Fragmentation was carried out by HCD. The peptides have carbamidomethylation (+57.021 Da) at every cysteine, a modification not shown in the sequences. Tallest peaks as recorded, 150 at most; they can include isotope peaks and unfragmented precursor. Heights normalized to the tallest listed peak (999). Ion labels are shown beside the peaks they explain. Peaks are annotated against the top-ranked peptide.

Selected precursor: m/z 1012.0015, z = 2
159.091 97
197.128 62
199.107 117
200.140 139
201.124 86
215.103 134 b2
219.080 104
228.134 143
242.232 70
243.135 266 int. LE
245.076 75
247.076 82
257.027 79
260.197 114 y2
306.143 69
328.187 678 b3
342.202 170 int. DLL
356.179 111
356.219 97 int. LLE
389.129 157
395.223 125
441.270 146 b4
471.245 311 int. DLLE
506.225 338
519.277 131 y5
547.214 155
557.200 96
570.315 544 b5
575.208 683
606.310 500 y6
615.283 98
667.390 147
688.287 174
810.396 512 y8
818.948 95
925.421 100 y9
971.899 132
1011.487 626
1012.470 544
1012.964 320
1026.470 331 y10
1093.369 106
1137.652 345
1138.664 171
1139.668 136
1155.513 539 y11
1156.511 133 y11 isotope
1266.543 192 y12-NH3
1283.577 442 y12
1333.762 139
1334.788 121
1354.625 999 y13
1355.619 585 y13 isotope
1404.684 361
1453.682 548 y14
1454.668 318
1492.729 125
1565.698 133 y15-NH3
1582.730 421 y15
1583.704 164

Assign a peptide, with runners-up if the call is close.
VDLLEVAQETDGFSGSDLK
Estimated probability: 99%
Other candidates: none in contention